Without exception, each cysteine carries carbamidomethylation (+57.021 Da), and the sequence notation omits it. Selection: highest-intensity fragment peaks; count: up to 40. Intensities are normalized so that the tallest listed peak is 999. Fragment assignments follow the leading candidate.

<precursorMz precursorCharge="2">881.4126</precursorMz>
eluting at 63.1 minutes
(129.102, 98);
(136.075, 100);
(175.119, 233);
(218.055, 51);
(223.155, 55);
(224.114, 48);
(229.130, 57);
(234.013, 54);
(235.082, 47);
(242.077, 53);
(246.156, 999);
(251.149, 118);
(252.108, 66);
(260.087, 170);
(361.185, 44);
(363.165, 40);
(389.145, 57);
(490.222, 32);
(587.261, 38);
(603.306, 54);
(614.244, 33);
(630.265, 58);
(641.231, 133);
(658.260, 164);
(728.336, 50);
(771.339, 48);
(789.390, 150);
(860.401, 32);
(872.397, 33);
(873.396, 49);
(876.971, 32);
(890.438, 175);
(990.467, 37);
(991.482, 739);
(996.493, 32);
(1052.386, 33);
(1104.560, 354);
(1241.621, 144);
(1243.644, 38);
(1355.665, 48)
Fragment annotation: 175.119 -> y1, 223.155 -> int HL-CO, 224.114 -> int NH-CO, 229.130 -> y2-NH3, 242.077 -> b2-H2O, 246.156 -> y2, 251.149 -> int HL, 252.108 -> int NH, 260.087 -> b2, 361.185 -> y3, 363.165 -> int TFN, 389.145 -> b3-H2O, 490.222 -> y4, 603.306 -> y5, 630.265 -> a5, 641.231 -> b5-NH3, 658.260 -> b5, 771.339 -> b6, 789.390 -> y6, 872.397 -> b7, 873.396 -> y7-NH3, 890.438 -> y7, 991.482 -> y8, 1104.560 -> y9, 1241.621 -> y10, 1355.665 -> y11
Peptide call: (+43.01)-DTFNHLTTWLEDAR (prob. 99%)
Calculated mass: 1760.8118 Da | Mass error: -0.7 ppm | Bonds covered: 12 of 13 | Residues the ladder does not order: D1-T2

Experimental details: The sample was sourced from Homo sapiens. Sample conditions: material: lung tissue; clinical group: lung squamous cell carcinoma tumor; method: label-free LC-MS/MS, Q Exactive, basic reversed-phase fractionation; fraction: bRPLC fraction 01. The proteins had been digested by trypsin. The data were collected using HCD fragmentation.